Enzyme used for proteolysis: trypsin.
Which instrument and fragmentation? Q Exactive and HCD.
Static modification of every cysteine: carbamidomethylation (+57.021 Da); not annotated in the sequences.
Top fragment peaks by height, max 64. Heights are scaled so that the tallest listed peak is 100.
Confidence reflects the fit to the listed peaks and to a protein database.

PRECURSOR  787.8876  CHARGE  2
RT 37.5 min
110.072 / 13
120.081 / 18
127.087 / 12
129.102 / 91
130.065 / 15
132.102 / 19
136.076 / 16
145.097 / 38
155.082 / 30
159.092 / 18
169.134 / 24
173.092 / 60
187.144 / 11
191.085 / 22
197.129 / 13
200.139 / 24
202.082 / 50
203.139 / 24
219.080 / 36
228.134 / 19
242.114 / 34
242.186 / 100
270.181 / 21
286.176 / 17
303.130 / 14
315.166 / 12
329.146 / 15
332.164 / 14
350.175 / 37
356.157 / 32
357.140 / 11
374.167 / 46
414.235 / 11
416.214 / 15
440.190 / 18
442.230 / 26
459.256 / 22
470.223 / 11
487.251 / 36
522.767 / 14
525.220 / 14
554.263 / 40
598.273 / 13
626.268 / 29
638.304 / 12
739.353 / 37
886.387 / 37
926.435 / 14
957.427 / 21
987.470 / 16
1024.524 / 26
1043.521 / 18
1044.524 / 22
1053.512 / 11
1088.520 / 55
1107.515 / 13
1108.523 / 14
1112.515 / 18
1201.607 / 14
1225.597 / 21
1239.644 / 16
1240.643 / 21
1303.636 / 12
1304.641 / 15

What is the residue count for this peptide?
The peptide has 14 residues.

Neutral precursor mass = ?
First m/z − 1.00728, then × 2: 1573.761 Da.

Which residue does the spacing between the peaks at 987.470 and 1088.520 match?
For a gap of 101.050, the match is threonine (T), with residue mass 101.048.

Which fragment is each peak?
132.102 y1 +L; 203.139 y2 +A; 350.175 y3 +M(ox); 987.470 y8; 1088.520 y9 +T; 1201.607 y10 +I; 173.092 b2 +AT; 374.167 b4 +SN; 487.251 b5 +I; 926.435 b9; 1112.515 b10 +W; 1225.597 b11 +L; 286.176 y3-CH4SO; 332.164 y3-H2O; 1024.524 y9-CH4SO; 155.082 b2-H2O; 242.114 b3-H2O; 356.157 b4-H2O; 357.140 b4-NH3; 470.223 b5-NH3; 145.097 a2; 459.256 a5; 303.130 int(TSN); 315.166 int(SNI); 416.214 int(TSNI); 440.190 int(TSNH); 525.220 int(SNHW); 110.072 immonium H; 159.092 immonium W

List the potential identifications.
ATSNITSNHWLM(ox)AL (prob. 0.99)

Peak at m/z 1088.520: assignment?
Ion y9 is the peak at m/z 1088.520: the last 9 residues (TSNHWLMAL), charge 1+.

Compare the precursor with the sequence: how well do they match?
Taking 787.8852 as the calculated m/z, the error equals +3.0 ppm.